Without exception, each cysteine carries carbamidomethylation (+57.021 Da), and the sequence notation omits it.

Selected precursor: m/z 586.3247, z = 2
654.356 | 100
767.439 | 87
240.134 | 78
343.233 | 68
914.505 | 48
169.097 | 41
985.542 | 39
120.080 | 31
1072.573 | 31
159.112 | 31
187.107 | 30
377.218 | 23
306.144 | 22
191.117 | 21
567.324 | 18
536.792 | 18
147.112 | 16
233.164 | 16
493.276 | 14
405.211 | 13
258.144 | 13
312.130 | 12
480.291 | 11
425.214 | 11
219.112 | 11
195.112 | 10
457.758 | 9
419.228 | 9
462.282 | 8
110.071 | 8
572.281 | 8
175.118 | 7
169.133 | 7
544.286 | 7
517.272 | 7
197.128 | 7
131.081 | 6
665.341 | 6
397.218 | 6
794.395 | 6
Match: VSAFISSHPVK 0.99
Mods: none
Mass error: -4.1 ppm
Matched intensity: 91%
Bonds covered: 9 of 10
Precursor neutral mass: 1170.635 Da
Fragment matches: [(147.112, "y_1+"), (343.233, "y_3+"), (480.291, "y_4+"), (567.324, "y_5+"), (654.356, "y_6+"), (767.439, "y_7+"), (914.505, "y_8+"), (457.758, "y_8++"), (985.542, "y_9+"), (493.276, "y_9++"), (1072.573, "y_10+"), (536.792, "y_10++"), (187.107, "b_2+"), (258.144, "b_3+"), (405.211, "b_4+"), (462.282, "y_4-H2O+"), (169.097, "b_2-H2O+"), (240.134, "b_3-H2O+"), (159.112, "a_2+"), (377.218, "a_4+"), (169.133, "int PV-CO"), (191.117, "int AF-CO"), (197.128, "int PV"), (219.112, "int AF"), (306.144, "int SAF"), (312.130, "int SSH"), (419.228, "int SAFI"), (425.214, "int ISSH"), (110.071, "imm(H)"), (120.080, "imm(F)")]

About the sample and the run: The sample is from Methanococcus maripaludis. Strep-tagged bait proteins purified on Strep-Tactin resin; bait-containing fractions combined and processed (some as gel bands); LC-MS/MS on Orbitrap Fusion Lumos. Conditions of this sample: material: Strep-Tactin affinity-purified protein complexes. Protein digestion was performed with trypsin. Instrument for these spectra: Orbitrap Fusion Lumos.